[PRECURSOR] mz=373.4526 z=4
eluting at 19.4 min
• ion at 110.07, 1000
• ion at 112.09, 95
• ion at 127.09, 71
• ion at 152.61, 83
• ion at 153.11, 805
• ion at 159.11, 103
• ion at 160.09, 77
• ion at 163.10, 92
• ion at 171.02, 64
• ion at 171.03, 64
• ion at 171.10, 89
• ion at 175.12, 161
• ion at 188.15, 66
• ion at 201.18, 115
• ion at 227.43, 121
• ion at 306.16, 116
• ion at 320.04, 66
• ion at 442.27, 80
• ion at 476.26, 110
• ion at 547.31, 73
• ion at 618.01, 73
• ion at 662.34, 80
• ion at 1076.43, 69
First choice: (+304.21)-HLHHDAGIMR, probability 99%
Mods: an iTRAQ 8-plex tag on the N-terminus
Error: -4.4 ppm
Explained intensity: 47%
Bond coverage: 6 of 9
Neutral mass: 1489.781 Da
Residues the ladder does not order: L2-H4, G7-I8
Explained peaks: [(110.07, "H immonium"), (112.09, "R-NH3 immonium"), (175.12, "y1"), (306.16, "y2"), (442.27, "b1"), (476.26, "y4"), (547.31, "y5"), (662.34, "y6")]

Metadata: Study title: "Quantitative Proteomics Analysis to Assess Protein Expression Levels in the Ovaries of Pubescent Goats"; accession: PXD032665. This one is from Capra hircus. Sample conditions: strain: Anhui white goat; material: ovary; itraq mix: prepubertal and pubertal ovaries. Digestion enzyme: trypsin. The spectra were recorded on Q Exactive HF.